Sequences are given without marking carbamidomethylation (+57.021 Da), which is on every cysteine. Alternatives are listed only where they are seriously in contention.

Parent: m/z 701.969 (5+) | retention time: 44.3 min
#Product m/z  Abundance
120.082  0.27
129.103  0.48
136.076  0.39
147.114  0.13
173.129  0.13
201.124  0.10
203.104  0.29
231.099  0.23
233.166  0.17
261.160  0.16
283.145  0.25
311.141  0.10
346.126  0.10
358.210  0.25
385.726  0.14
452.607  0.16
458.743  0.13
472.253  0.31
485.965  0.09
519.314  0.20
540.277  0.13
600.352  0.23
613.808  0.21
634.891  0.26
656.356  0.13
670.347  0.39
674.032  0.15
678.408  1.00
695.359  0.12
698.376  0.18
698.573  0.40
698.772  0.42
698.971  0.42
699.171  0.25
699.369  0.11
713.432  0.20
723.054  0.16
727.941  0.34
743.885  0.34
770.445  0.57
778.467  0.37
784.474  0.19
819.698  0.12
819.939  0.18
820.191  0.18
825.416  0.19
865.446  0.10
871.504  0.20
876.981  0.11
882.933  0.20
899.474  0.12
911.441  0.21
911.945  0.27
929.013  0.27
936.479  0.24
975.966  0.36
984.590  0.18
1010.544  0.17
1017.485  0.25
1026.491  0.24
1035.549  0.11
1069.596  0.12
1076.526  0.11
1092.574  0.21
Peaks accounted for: 120.08 [imm(F)]; 129.10 [y1-18]; 136.08 [imm(Y)]; 147.11 [y1]; 173.13 [TV-28 internal]; 201.12 [TV internal]; 203.10 [a2]; 231.10 [b2]; 261.16 [y2]; 283.15 [YF-28 internal]; 311.14 [YF internal]; 346.13 [b3]; 358.21 [y3]; 452.61 [y13(3+)]; 458.74 [b8(2+)]; 472.25 [y4]; 519.31 [y15(3+)]; 540.28 [b9(2+)]; 600.35 [y5]; 613.81 [b10(2+)]; 634.89 [y12(2+)]; 670.35 [b11(2+)]; 674.03 [y19(3+)]; 678.41 [y13(2+)]; 698.38 [p-18(5+)]; 698.57 [p-17(5+)]; 698.77 [p-17(5+) iso1]; 698.97 [p-17(5+) iso2]; 699.17 [p-17(5+) iso3]; 713.43 [y6]; 723.05 [y20(3+)]; 727.94 [y14(2+)]; 743.89 [b12(2+)]; 778.47 [y15(2+)]; 784.47 [y7]; 825.42 [b13(2+)]; 871.50 [y17(2+)]; 882.93 [b14(2+)]; 911.44 [b15(2+)]; 911.95 [b15(2+) iso1]; 929.01 [y18(2+)]; 975.97 [b16(2+)]; 984.59 [y9]; 1010.54 [y19(2+)]; 1017.49 [b17-18(2+)]; 1026.49 [b17(2+)]
Proposed peptide: TEDGKKEKYFLFYDGETVSGKVSLALKNPNK
Estimated probability: 99%
Lower-ranked matches: n/a
Modified residues: none
Chemical formula: C159H249N39O50
Calculated mass: 3504.8141 Da
Bond coverage: 22 of 30
Taxon: Homo sapiens
Observed mass: 3504.809 Da

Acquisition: Sampled organism(s): Homo sapiens. Digested with trypsin. The data were collected using HCD fragmentation.